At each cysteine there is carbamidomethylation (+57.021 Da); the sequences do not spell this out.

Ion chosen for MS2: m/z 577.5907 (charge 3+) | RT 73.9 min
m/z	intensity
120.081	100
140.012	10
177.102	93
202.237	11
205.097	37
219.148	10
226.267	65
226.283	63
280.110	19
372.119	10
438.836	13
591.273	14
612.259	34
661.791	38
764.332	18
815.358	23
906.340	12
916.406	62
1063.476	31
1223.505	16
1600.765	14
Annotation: [(591.27, "y5"), (1063.48, "y9"), (1223.51, "y10 +C"), (612.26, "y10++"), (661.79, "y11++ +V"), (205.10, "b2 +GF"), (815.36, "b7"), (916.41, "b8 +T"), (177.10, "a2"), (120.08, "F immonium")]
Matches:
  GFGFVCFTSHDEATR (prob. 0.99)
Modifications: only the fixed ones
Molecular formula: C76H107N21O24S
Monoisotopic mass: 1729.7519 Da
Precursor mass error: -0.9 ppm
Measured neutral mass: 1729.750 Da
Residues whose order the peaks leave open: G1-F2, G3-F4, S9-H10, D11-R15

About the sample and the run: The study covers Synechocystis sp. PCC 6803 and Chlamydomonas reinhardtii. Conditions of this sample: extract: co-immunoprecipitation eluate, in-gel trypsin digest. The peptides result from digestion with trypsin. For these spectra the fragmentation method was HCD.